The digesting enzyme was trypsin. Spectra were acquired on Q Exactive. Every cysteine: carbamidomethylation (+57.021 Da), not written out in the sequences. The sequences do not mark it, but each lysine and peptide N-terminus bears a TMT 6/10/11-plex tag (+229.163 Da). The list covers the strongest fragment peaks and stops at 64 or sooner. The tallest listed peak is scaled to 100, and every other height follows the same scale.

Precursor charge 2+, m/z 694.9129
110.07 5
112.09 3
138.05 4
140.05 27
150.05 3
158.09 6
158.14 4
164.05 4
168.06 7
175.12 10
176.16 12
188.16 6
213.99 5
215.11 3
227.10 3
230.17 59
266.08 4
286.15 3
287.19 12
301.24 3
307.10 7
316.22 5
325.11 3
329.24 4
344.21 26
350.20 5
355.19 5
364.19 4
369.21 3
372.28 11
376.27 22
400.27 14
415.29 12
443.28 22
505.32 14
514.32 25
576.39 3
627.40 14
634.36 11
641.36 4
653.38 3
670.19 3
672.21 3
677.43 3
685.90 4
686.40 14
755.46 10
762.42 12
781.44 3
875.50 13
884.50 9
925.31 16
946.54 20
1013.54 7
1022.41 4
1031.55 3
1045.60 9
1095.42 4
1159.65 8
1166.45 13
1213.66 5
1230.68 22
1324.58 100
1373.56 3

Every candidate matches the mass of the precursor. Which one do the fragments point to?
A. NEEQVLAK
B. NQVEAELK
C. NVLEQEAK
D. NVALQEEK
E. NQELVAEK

Answer D: NVALQEEK. The counts of b and y ions that match are 4 for A, 4 for B, 6 for C, 14 for D and 6 for E.

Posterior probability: 99%
Peak identities: whole tag = 230.17; a1+ = 316.22; b1+ = 344.21; y1+ = 376.27; a2+ = 415.29; b2+ = 443.28; y2+ = 505.32; b3+ = 514.32; b4+ = 627.40; y3+ = 634.36; precursor-H2O++ = 685.90; precursor-NH3++ = 686.40; b5+ = 755.46; y4+ = 762.42; y5+ = 875.50; b6+ = 884.50; y6+ = 946.54; b7+ = 1013.54; y7+ = 1045.60